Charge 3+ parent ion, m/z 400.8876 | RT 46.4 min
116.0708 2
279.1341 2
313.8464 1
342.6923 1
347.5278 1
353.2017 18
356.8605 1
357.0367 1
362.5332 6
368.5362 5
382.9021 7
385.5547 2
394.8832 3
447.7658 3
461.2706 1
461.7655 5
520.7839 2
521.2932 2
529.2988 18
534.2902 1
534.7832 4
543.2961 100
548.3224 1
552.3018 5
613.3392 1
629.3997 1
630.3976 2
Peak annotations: b8²⁺ (543.2961) | b7²⁺ (461.7655) | b8-NH3²⁺ (534.7832) | prec-H2O³⁺ (394.8832) | y1 (116.0708) | y2 (279.1341) | b8-H2O²⁺ (534.2902) | y4 (548.3224)
Possible sequences:
* (pyro)-QQRKERLYP, probability 90%
Share of listed intensity explained: 60%; Bonds covered: 3 of 8; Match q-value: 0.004; Source protein: Large ribosomal subunit protein uL29 (RPL35, P42766); Position in protein: 107-115; Taxon: Homo sapiens; Observed mass: 1199.641 Da; Order not fixed by the main ion series: Q1-E5, R6-L7

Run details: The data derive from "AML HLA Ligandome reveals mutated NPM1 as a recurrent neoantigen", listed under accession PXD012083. Biological source: Homo sapiens. Cell lysis, HLA class I capture with W6/32 or HLA-DR capture with L243 on Protein A Sepharose, acetic acid elution, MWCO filtration, C18 StageTip desalting; nanoLC-MS/MS on in-house C18 columns, Orbitrap Elite (patients) or Fusion Lumos (cell lines). Conditions of this sample: material: peripheral blood mononuclear cells; clinical group: acute myeloid leukemia; extract: HLA-bound peptides (immunoprecipitation). Data were acquired on peptides that had not been treated with a protease. Fragmentation: CID.